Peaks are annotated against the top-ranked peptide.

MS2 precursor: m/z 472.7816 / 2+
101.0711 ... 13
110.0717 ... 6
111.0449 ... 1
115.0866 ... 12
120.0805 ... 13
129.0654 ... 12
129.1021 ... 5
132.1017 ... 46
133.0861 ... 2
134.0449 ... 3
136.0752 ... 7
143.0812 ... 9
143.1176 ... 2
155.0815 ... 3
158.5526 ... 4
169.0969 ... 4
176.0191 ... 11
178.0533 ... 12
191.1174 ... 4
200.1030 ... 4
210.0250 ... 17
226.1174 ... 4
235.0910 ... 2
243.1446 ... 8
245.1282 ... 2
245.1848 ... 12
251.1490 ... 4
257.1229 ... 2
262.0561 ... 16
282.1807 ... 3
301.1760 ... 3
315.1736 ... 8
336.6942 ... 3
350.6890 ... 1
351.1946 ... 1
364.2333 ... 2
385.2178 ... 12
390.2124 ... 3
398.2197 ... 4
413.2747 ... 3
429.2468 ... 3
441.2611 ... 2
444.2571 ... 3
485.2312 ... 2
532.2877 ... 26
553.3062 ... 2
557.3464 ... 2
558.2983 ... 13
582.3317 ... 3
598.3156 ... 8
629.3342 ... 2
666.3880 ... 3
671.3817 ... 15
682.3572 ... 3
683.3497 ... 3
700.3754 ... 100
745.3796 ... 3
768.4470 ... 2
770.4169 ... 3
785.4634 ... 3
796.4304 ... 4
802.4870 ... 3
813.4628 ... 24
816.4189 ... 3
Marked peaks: a(2) = 115.0866; Imm-F = 120.0805; y(1) = 132.1017; b(2) = 143.0812; int. PA = 169.0969; int. NK = 243.1446; int. FP = 245.1282; y(2) = 245.1848; b(3) = 257.1229; int. PAI = 282.1807; b(6)^2+ = 315.1736; b(7)^2+ = 350.6890; b(4) = 385.2178; int. NKF = 390.2124; y(4) = 413.2747; int. FPAI = 429.2468; int. KFPA = 444.2571; b(5) = 532.2877; b(6) = 629.3342; b(7)-18 = 682.3572; b(7)-17 = 683.3497; b(7) = 700.3754; y(7)-17 = 785.4634; b(8)-17 = 796.4304; y(7) = 802.4870; b(8) = 813.4628
Sequences that fit:
* AANKFPAII | almost certain, 99%
Precursor error: -0.5 ppm | Bonds covered: 7 of 8 | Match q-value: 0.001 | Taxon: Escherichia coli | Measured neutral mass: 943.549 Da

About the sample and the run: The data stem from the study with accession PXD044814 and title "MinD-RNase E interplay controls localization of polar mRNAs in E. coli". The sample was taken from Escherichia coli. Recorded for this sample: strain: chi1488 (minicell-producing); material: minicells (cell poles); extract: anti-GFP pull-down of MS2-GFP-bound RNA, on-bead tryptic digest. The proteins had been digested by trypsin. Instrument | Q Exactive Plus. These are deconvoluted peaks, so an ion of higher charge, the precursor included, can appear at its 1+ m/z.